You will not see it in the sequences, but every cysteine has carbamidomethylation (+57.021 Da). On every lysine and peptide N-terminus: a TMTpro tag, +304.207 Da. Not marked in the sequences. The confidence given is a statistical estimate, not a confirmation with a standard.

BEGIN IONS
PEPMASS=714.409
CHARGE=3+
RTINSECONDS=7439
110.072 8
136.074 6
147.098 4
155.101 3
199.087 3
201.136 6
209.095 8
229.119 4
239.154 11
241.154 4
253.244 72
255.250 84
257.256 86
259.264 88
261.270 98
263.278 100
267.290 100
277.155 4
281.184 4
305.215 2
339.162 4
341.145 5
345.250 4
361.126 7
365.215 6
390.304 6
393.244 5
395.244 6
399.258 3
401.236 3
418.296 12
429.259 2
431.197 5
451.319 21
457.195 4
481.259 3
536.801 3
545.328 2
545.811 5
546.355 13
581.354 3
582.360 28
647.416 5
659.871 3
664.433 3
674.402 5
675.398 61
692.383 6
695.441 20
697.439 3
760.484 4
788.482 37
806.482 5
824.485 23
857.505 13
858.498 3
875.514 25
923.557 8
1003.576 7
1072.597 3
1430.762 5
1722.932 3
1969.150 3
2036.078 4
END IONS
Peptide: IQELSQSQVELMK, probability 0.99
Elemental formula: C81[13C]14H163N19[15N]4O29S | Calculated monoisotopic mass: 2140.2059 Da | Share of listed intensity explained: 26% | Backbone bonds with an ion: 11 of 12 | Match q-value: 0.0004 | Observed mass: 2140.205 Da | Termini: one end was not made by the enzyme
Peak assignments: b3 at 675.40; b4 at 788.48; y2 at 582.36; b5 at 875.51; y4 at 824.49; y1 at 451.32; y3 at 695.44; b2 at 546.36; b5-H2O at 857.51; b1 at 418.30; y5 at 923.56; b6 at 1003.58; a1 at 390.30; y4-H2O at 806.48; a4 at 760.48; b7-H2O at 1072.60; intact tag at 305.22

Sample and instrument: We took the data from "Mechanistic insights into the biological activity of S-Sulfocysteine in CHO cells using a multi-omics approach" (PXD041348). In terms of species, the sample is from Cricetulus griseus. Recorded for this sample: run type: fraction series; strain: CHO-K1 GS; material: cells; extract: tryptic peptides, high pH reversed-phase fraction; fraction: fraction 3. The proteins had been digested by trypsin. Mass spectrometer used: timsTOF Pro.